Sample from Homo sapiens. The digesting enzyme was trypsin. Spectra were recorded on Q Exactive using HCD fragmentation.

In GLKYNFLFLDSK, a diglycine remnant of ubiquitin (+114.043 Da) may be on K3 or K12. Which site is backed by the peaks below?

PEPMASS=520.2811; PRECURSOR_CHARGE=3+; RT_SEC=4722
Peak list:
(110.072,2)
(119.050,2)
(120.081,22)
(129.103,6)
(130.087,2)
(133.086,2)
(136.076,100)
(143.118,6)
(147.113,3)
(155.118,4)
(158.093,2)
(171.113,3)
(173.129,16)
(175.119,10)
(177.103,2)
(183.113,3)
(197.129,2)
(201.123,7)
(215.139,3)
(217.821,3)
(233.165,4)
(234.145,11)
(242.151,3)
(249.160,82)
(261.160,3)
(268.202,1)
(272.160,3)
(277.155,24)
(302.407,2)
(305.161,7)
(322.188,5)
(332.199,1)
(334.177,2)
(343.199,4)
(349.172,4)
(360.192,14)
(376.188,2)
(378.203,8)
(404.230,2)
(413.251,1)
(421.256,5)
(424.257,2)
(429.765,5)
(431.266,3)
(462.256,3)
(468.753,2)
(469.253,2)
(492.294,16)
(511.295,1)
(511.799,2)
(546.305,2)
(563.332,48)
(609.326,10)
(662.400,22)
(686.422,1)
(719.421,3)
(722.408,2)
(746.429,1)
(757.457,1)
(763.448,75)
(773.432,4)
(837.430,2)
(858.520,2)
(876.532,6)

K3 accounts for y2 at 234.145, y3 at 349.172 and y5 at 609.326, which K12 cannot do. The site of modification is K3; the peptide is GLK[GG]YNFLFLDSK.

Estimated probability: 99%
Ion assignments: 120.081 immonium F, 129.103 y1-H2O, 130.087 y1-NH3, 136.076 immonium Y, 143.118 a2, 147.113 y1, 171.113 b2, 234.145 y2, 349.172 y3, 376.188 internal FLD, 413.251 b3, 462.256 y4, 609.326 y5, 722.408 y6, 837.430 b6
Probable second peptide in the scan: YLTVAAVFR, charge 2, m/z 520.30; its peaks: 175.119 y1, 277.155 b2, 322.188 y2, 378.203 b3, 421.256 y3, 492.294 y4, 563.332 y5, 662.400 y6, 763.448 y7, 876.532 y8